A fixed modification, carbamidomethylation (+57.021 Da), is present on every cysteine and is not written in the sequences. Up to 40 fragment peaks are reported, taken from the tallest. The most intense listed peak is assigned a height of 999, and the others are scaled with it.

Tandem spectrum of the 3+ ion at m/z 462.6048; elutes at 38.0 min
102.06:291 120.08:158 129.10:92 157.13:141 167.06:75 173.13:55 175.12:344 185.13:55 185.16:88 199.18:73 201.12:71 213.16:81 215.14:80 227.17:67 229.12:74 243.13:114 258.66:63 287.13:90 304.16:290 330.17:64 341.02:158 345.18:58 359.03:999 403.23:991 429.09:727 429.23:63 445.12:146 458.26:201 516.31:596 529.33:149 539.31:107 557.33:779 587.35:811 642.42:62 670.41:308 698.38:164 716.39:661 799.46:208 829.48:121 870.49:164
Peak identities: 175.12 [y1 +R], 304.16 [y2 +E], 403.23 [y3 +V], 516.31 [y4 +I], 258.66 [y4^2+], 587.35 [y5 +A], 716.39 [y6 +E], 829.48 [y7 +I], 345.18 [b3 +KTD], 458.26 [b4 +L], 557.33 [b5 +V], 670.41 [b6 +I], 799.46 [b7 +E], 870.49 [b8 +A], 287.13 [y2-NH3], 698.38 [y6-H2O], 539.31 [b5-H2O], 529.33 [a5], 642.42 [a6], 157.13 [internal-AI-CO], 185.13 [internal-AI], 185.16 [internal-LV-CO], 201.12 [internal-DL-CO], 213.16 [internal-LV], 215.14 [internal-IE-CO], 229.12 [internal-DL], 243.13 [internal-IE], 330.17 [internal-TDL], 429.23 [internal-TDLV], 102.06 [immonium E]
First choice: KTDLVIEAIVER (0.99)
Mods: none
Elemental formula: C61H108N16O20
Matched intensity: 74%
Precursor neutral mass: 1384.793 Da

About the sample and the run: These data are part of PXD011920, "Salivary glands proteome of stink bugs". Sample details: material: salivary glands (mature females); extract: soluble protein, trypsin digest. For digestion, trypsin was used. Mass spectrometer used: Q Exactive Plus.